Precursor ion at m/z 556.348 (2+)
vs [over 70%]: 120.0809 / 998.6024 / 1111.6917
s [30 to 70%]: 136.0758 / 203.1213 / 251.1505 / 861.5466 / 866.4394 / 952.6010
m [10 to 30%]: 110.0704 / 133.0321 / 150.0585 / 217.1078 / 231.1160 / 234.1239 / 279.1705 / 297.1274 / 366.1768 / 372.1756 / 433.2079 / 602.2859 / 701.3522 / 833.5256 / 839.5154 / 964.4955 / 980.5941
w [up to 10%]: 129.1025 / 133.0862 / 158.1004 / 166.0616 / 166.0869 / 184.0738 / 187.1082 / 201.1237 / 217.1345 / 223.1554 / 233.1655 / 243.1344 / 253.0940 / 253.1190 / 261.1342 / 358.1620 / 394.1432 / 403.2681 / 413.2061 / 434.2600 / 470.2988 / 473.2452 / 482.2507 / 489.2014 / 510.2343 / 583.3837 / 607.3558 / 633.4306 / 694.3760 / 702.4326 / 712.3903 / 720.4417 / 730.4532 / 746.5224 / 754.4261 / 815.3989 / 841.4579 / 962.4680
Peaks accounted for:
  110.0704 H immonium
  120.0809 F immonium
  223.1554 a2
  251.1505 b2
  279.1705 y2
  366.1768 b3
  470.2988 internal DIKL
  607.3558 b5
  633.4306 y5
  702.4326 b6-H2O
  720.4417 b6
  746.5224 y6
  833.5256 b7
  861.5466 y7
  952.6010 a8
  980.5941 b8
  998.6024 y8
  1111.6917 precursor
Possible peptides:
1) IHDIKLLFL: 99%
Modified residues: none
Matched intensity: 50%
Bonds covered: 8 of 8
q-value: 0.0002
Protein's organism: Homo sapiens
Precursor neutral mass: 1110.681 Da
Order not shown by the fragments: none
Likely also present: MVIEEVNFM, 2+, precursor 556.26. Ions: y1 150.0585, b2 231.1160, y2 297.1274, b4 473.2452, b5 602.2859, b6 701.3522, b7 815.3989, b8 962.4680

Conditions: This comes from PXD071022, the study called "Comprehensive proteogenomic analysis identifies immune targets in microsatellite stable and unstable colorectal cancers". The sample under study is from Homo sapiens. The sample: material: primary tumor tissue (colon); clinical group: colorectal adenocarcinoma; extract: HLA class I peptides (W6/32 immunoprecipitation). Enzyme field: none; sample not digested. Acquisition was done on Orbitrap Ascend.